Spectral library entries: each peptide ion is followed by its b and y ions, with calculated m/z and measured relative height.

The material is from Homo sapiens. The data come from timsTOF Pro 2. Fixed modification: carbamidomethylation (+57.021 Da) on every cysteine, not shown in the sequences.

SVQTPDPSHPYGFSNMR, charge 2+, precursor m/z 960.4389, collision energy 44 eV
- 315.166 <71> (b3)
- 416.214 <60> (b4)
- 507.234 <53> (y4)
- 628.294 <57> (b6)
- 711.324 <54> (y6)
- 812.378 <40> (b8)
- 874.388 <55> (y7)
- 949.437 <100> (b9)
- 971.440 <82> (y8)
- 1209.553 <40> (b11)
- 1292.584 <39> (y11)
- 1407.611 <47> (y12)
- 1504.664 <29> (y13)

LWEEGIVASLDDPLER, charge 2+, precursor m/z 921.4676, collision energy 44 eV
- 429.213 <26> (b3)
- 514.298 <88> (y4)
- 615.277 <41> (b5)
- 629.325 <31> (y5)
- 728.361 <87> (b6)
- 744.352 <100> (y6)
- 827.430 <85> (b7)
- 898.467 <34> (b8)
- 944.468 <56> (y8)
- 1015.505 <44> (y9)
- 1098.583 <51> (b10)
- 1114.574 <50> (y10)
- 1227.658 <24> (y11)
- 1284.679 <76> (y12)
- 1328.637 <92> (b12)
- 1413.722 <39> (y13)
- 1542.765 <49> (y14)

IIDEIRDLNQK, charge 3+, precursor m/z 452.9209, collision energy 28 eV
- 502.298 <24> (y4)
- 508.280 <33> (y8 2+)
- 565.794 <100> (y9 2+)
- 622.336 <47> (y10 2+)
- 773.426 <46> (y6)
- 855.457 <26> (b7)
- 1130.580 <28> (y9)

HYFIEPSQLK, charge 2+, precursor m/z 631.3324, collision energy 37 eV
- 301.130 <93> (b2)
- 388.255 <40> (y3)
- 448.198 <75> (b3)
- 561.282 <48> (b4)
- 572.340 <48> (y5)
- 690.325 <87> (b5)
- 701.383 <96> (y6)
- 814.467 <69> (y7)
- 874.409 <34> (b7)
- 961.535 <63> (y8)
- 1002.468 <60> (b8)
- 1115.552 <31> (b9)
- 1124.599 <100> (y9)

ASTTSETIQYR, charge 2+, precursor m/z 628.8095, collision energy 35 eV
- 466.241 <61> (y3)
- 579.325 <70> (y4)
- 680.373 <23> (y5)
- 809.415 <61> (y6)
- 896.447 <30> (y7)
- 997.495 <60> (y8)
- 1098.543 <100> (y9)
- 1185.575 <40> (y10)